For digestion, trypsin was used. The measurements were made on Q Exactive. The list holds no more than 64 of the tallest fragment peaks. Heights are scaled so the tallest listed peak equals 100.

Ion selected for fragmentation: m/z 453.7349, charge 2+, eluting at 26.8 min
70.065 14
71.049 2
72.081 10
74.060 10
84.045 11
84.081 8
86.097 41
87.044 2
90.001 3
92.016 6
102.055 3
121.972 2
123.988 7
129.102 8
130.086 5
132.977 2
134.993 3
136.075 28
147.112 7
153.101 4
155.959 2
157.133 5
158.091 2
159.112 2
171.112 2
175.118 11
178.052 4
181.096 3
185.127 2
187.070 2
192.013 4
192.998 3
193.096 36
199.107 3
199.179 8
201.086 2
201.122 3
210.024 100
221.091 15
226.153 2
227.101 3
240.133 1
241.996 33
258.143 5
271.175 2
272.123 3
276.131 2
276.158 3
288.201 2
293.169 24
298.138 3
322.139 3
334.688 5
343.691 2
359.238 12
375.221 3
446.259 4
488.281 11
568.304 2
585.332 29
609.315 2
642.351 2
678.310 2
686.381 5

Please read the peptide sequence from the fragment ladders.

At charge 2+, a precursor m/z of 453.7349 gives a neutral mass of 905.455 Da.

y ladder from the C-terminus, baseline water + proton = 19.018:
y1 175.118: +156.100 = R
y2 288.201: +113.083 = L/I
y3 359.238: +71.037 = A
y4 488.281: +129.043 = E
y5 585.332: +97.051 = P
y6 686.381: +101.049 = T
Gap from the last y ion to MH+: 220.08 = perhaps G + Y (order unknown)

b ions, from the N-terminus, starting at a proton (1.007):
b2 221.091: +220.084 = perhaps G + Y (order unknown)
b3 322.139: +101.048 = T

These singly charged ions give only part of the sequence: <220.084>TPEALR. L stands for leucine or isoleucine, which have the same mass.

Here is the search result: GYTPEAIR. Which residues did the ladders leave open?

GY weighs 220.085, for the gap of 220.084.
Its calculated mass is 905.461 Da, and the precursor gives 905.455.

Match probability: 0.99
Ions assigned: 70.07 = P immonium, 74.06 = T immonium, 84.05 = E-H2O immonium, 86.10 = L/I immonium, 102.06 = E immonium, 136.08 = Y immonium, 157.13 = int AI-CO, 158.09 = y(1)-NH3, 171.11 = int TP-CO, 175.12 = y(1), 181.10 = int TP-H2O, 185.13 = int AI, 193.10 = a(2), 199.11 = int TP, 201.09 = int EA, 221.09 = b(2), 227.10 = int PE, 271.18 = y(2)-NH3, 288.20 = y(2), 293.17 = y(5) 2+, 298.14 = int PEA, 322.14 = b(3), 334.69 = y(6)-H2O 2+, 343.69 = y(6) 2+, 359.24 = y(3), 488.28 = y(4), 568.30 = y(5)-NH3, 585.33 = y(5), 686.38 = y(6)